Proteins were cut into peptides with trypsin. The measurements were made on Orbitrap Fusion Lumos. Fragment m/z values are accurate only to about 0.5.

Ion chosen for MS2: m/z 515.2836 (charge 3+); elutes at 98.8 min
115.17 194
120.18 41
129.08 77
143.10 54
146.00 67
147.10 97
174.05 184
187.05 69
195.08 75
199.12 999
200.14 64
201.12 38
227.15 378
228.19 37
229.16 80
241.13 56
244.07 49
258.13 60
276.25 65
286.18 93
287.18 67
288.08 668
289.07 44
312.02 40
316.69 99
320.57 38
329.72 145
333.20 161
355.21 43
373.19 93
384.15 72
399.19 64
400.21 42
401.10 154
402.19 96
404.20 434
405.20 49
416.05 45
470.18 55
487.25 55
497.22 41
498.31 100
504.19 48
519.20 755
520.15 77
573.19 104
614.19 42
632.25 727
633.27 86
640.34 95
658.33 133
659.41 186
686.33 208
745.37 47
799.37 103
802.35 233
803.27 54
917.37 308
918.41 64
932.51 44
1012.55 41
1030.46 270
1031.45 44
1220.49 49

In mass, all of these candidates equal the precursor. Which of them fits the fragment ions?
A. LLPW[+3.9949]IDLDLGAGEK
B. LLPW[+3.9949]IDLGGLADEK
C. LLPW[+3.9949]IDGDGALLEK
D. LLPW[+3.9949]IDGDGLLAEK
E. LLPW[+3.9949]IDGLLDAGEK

Option E, LLPW[+3.9949]IDGLLDAGEK. Tally of matched b and y ions: 12 for A, 12 for B, 15 for C, 15 for D and 17 for E.

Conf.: 85%
Peak annotations: 199.12 = a2 | 519.20 = y5 | 632.25 = y6 | 404.20 = y4 | 227.15 = b2 | 917.37 = y9 | 1030.46 = y10 | 802.35 = y8 | 659.41 = y12++ | 333.20 = y3 | 799.37 = b7 | 316.69 = y6++ | 147.10 = y1 | 373.19 = y7++ | 633.27 = y6 isotope | 129.08 = y1-H2O | 520.15 = y5 isotope | 276.25 = y2 | 918.41 = y9 isotope | 258.13 = y2-H2O | 803.27 = y8 isotope | 1220.49 = y11 | 405.20 = y4 isotope | 745.37 = y7 | 1031.45 = y10 isotope | 614.19 = y6-H2O